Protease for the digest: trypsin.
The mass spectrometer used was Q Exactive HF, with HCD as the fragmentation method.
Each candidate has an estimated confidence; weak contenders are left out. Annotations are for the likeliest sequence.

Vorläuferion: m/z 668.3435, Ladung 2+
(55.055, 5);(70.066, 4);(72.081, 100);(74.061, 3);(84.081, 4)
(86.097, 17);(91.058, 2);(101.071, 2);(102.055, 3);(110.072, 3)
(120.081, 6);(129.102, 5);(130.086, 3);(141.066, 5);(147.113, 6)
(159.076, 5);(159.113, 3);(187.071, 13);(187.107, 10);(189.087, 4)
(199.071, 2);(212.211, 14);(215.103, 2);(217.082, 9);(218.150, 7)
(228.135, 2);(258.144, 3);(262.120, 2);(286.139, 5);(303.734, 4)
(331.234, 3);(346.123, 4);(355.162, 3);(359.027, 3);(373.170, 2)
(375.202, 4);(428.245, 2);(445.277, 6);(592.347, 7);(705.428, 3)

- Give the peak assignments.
  147.113  y(1) +K
218.150  y(2) +A
331.234  y(3) +L
445.277  y(4) +N
592.347  y(5) +F
705.428  y(6) +L
187.071  b(2) +AD
286.139  b(3) +V
373.170  b(4) +S
129.102  y(1)-H2O
130.086  y(1)-NH3
355.162  b(4)-H2O
159.076  a(2)
258.144  a(3)
159.113  int VS-CO
187.107  int VS
189.087  int SE-CO
199.071  int SE-H2O
215.103  int DV
217.082  int SE
228.135  int NL
262.120  int FN
346.123  int SEE
375.202  int LFN
72.081  imm. V
84.081  imm. K-NH3
86.097  imm. L/I
102.055  imm. E
120.081  imm. F

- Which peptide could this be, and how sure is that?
  ADVSEELFNLAK
Match confidence: very strong

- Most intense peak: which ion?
  The ion imm. V accounts for m/z 72.081: the immonium ion of valine.

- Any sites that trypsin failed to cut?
  No.